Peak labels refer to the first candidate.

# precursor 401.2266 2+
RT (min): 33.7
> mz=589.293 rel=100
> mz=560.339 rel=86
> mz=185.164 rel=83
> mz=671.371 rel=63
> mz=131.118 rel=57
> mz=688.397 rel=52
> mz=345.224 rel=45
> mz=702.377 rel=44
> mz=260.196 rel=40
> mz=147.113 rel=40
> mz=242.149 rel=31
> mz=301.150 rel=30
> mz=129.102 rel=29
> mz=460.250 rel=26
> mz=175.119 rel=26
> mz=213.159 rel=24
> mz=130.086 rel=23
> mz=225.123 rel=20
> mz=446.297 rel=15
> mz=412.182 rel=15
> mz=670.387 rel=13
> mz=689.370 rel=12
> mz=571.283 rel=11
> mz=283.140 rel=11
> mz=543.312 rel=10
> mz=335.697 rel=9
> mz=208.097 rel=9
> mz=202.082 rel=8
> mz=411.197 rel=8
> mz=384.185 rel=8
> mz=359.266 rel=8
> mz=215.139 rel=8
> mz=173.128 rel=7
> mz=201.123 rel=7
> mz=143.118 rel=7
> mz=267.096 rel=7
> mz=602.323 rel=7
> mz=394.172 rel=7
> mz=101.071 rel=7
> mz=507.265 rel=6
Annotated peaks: 175.12 y1, 185.16 a2, 213.16 b2, 345.22 y3, 460.25 y4, 571.28 y5-H2O, 589.29 y5, 702.38 y6
Matches:
1. VLEDGLR (very high)
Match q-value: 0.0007
Measured neutral mass: 800.439 Da

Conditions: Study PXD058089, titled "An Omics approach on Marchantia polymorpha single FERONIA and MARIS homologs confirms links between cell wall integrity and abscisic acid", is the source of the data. Species of origin: Marchantia polymorpha. The sample: run type: fraction series; material: thallus with rhizoids; pooled conditions: Tak-1, Tak-2, Mpfer-1, Mpmri-1; extract: strong cation exchange fractionation; fraction: SCX fraction 5. Digestion: trypsin. Instrument and fragmentation method: Q Exactive Plus, HCD.